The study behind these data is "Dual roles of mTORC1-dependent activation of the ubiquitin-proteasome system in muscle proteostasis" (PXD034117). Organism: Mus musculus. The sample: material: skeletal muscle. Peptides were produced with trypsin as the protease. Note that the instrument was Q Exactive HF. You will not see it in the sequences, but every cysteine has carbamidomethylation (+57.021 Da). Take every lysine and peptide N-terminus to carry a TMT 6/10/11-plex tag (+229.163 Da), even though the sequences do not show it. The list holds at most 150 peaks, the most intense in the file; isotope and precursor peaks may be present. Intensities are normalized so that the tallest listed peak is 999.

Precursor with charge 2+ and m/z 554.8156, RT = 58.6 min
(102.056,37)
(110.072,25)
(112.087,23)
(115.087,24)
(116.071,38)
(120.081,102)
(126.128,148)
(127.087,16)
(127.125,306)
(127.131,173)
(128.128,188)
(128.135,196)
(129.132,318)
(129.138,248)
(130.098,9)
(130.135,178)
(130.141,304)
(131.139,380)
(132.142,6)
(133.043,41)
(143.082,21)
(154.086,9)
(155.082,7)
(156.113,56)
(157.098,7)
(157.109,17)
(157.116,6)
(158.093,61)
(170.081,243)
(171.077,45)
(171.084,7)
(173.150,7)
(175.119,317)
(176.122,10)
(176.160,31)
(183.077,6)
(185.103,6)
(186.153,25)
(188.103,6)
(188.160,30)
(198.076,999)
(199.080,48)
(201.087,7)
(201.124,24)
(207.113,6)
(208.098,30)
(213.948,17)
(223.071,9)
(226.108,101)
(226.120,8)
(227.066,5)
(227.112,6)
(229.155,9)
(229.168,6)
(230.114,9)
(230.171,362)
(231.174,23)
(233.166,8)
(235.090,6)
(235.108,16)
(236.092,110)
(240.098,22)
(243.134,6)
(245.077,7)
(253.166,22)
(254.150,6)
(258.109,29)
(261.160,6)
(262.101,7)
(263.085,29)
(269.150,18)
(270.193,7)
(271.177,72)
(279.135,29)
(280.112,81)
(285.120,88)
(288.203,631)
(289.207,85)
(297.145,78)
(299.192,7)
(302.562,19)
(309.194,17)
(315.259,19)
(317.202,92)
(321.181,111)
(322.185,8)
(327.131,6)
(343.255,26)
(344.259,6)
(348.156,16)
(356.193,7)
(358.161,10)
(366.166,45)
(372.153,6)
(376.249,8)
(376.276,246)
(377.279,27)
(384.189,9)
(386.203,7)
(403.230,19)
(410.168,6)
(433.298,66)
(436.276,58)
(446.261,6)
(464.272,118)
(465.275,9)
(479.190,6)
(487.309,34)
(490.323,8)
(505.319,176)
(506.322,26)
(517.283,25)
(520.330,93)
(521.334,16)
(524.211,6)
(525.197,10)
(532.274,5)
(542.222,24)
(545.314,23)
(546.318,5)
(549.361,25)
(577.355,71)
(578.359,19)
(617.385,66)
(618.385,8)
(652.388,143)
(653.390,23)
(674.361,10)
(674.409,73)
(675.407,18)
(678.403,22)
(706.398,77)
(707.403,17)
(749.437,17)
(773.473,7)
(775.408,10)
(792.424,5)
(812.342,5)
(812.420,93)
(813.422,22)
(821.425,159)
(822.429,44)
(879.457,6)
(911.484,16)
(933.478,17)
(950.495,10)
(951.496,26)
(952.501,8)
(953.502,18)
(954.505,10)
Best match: SFLEDIR
Est. probability: 99%
PTMs: only the fixed ones
Elemental formula: C47[13C]4H82N11[15N]O15
Calculated monoisotopic mass: 1107.6127 Da
Bonds covered: 6 of 6
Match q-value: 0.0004
From protein: 6-phosphogluconate dehydrogenase, decarboxylating (Pgd, Q9DCD0)
Protein positions: 318-324
Organism: Mus musculus
Neutral mass: 1107.617 Da
Stretches of unproven order: none
What each peak is: 175.119 y1 | 288.203 y2 | 403.230 y3 | 532.274 y4 | 792.424 y6 | 317.202 b1 | 464.272 b2 | 577.355 b3 | 706.398 b4 | 821.425 b5 | 157.109 y1-18 | 158.093 y1-17 | 270.193 y2-18 | 271.177 y2-17 | 386.203 y3-17 | 446.261 b2-18 | 436.276 a2 | 549.361 a3 | 678.403 a4 | 358.161 internal LED | 102.056 immonium E | 112.087 immonium R-17 | 120.081 immonium F | 230.171 intact tag | 126.128 tag reporter | 127.125 tag reporter | 127.131 tag reporter | 128.128 tag reporter | 128.135 tag reporter | 129.132 tag reporter | 129.138 tag reporter | 130.135 tag reporter | 130.141 tag reporter | 131.139 tag reporter | 132.142 tag reporter M+1 | 176.122 y1 M+1 | 231.174 intact tag M+1 | 289.207 y2 M+1 | 465.275 b2 M+1 | 578.359 b3 M+1 | 707.403 b4 M+1 | 822.429 b5 M+1